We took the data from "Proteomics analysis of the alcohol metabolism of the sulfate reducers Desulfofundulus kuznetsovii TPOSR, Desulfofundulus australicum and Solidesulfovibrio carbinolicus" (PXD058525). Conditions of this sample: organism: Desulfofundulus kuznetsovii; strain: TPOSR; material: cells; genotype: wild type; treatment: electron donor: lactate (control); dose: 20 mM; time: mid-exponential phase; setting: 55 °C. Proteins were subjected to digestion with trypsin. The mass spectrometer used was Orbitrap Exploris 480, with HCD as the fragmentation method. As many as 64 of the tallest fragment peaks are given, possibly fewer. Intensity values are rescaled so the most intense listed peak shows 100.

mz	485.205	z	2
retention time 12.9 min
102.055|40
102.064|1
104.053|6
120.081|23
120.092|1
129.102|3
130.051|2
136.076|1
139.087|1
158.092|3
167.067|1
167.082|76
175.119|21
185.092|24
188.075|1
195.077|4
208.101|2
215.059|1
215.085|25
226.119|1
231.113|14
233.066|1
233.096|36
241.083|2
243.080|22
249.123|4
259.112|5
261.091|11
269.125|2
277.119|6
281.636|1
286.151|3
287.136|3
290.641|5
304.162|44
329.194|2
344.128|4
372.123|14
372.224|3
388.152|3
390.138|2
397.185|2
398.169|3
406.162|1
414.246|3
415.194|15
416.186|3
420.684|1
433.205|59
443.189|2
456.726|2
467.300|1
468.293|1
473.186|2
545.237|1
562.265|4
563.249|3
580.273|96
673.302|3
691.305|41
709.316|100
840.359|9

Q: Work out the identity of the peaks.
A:
175.119: y1 +R
304.162: y2 +E
433.205: y3 +E
580.273: y4 +F
290.641: y4^2+
709.316: y5 +E
840.359: y6 +M
420.684: y6^2+
261.091: b2 +EM
390.138: b3 +E
158.092: y1-NH3
286.151: y2-H2O
287.136: y2-NH3
415.194: y3-H2O
562.265: y4-H2O
563.249: y4-NH3
281.636: y4-H2O^2+
691.305: y5-H2O
243.080: b2-H2O
372.123: b3-H2O
102.055: a1
233.096: a2
249.123: internal EF-CO
277.119: internal EF
388.152: internal EFE-H2O
406.162: internal EFE
104.053: Imm-M
120.081: Imm-F

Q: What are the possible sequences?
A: EMEFEER
Posterior probability: 0.99

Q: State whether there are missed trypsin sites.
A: No site was missed.

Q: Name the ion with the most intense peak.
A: Assignment for m/z 709.316: y5, i.e. the last 5 residues (EFEER), charge 1+.